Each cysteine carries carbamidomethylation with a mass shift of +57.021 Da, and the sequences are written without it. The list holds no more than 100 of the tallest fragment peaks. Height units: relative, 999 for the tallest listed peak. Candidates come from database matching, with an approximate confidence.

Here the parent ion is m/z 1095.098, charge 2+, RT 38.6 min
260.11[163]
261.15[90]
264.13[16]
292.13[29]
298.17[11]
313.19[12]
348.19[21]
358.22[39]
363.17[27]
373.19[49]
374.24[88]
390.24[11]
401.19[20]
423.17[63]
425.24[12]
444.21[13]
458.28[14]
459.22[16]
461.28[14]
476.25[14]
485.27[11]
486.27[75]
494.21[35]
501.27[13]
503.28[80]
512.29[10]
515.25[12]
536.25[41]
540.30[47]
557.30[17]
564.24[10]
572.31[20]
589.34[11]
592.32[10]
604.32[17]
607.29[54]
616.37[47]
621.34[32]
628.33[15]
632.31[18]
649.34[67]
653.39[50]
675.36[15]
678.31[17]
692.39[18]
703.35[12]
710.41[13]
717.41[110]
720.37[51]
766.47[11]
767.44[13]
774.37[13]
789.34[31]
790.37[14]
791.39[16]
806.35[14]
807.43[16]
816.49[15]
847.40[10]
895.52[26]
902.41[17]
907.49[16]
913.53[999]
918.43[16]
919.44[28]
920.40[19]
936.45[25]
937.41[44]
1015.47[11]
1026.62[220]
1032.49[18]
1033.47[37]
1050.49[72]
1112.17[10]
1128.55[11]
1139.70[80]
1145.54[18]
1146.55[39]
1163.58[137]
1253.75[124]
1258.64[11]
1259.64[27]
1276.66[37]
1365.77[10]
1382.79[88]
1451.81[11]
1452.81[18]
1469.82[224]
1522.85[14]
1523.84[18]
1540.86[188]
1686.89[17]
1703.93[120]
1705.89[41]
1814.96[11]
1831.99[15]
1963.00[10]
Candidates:
- LIMQYASENLIPVTLELGGK: 99%
Formula: C99H165N23O30S | Monoisotopic mass: 2188.1813 Da | Intensity explained: 83% | Cleavages seen: 15 of 19 | Measured neutral mass: 2188.181 Da | Stretches of unproven order: L1-M3, G18-K20
Assigned peaks: 261.15 [y3], 374.24 [y4], 503.28 [y5], 616.37 [y6], 717.41 [y7], 816.49 [y8], 913.53 [y9], 1026.62 [y10], 1139.70 [y11], 1253.75 [y12], 1382.79 [y13], 1469.82 [y14], 1540.86 [y15], 1703.93 [y16], 1831.99 [y17], 358.22 [b3], 486.27 [b4], 649.34 [b5], 720.37 [b6], 936.45 [b8], 1050.49 [b9], 1163.58 [b10], 1276.66 [b11], 485.27 [y5-H2O], 895.52 [y9-H2O], 1365.77 [y13-NH3], 1451.81 [y14-H2O], 1452.81 [y14-NH3], 1522.85 [y15-H2O], 1523.84 [y15-NH3], 1814.96 [y17-NH3], 907.49 [y17-H2O(2+)], 632.31 [b5-NH3], 703.35 [b6-NH3], 918.43 [b8-H2O], 1033.47 [b9-NH3], 1146.55 [b10-NH3], 1259.64 [b11-NH3], 458.28 [a4], 621.34 [a5], 260.11 [int(MQ)], 264.13 [int(QY-CO)], 292.13 [int(QY)], 298.17 [int(PVT)], 363.17 [int(QYA)], 373.19 [int(IMQ)], 423.17 [int(MQY)], 444.21 [int(SENL)], 494.21 [int(MQYA)], 536.25 [int(IMQY)], 540.30 [int(PVTLE)], 653.39 [int(PVTLEL)]

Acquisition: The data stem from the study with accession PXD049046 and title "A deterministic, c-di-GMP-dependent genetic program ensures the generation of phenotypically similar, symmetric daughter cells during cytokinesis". Biological source: Myxococcus xanthus. The study asks how the diguanylate cyclase DmxA is recruited to the cell division site in Myxococcus xanthus and how its cytokinesis-timed c-di-GMP burst yields phenotypically similar daughter cells. Proximity labelling with miniTurbo-tagged baits (DmxA, FtsK) versus an sfGFP-miniTurbo control was used in cephalexin-treated cells to find divisome partners. Recorded for this sample: material: cells; treatment: biotin 100 µM and cephalexin 35 µg/ml; time: 4 h; medium: 1% CTT liquid medium; extract: streptavidin enrichment of biotinylated proteins, on-bead tryptic digest. Digestion of the proteins employed trypsin. Instrument = Orbitrap Exploris 480; fragmentation = HCD.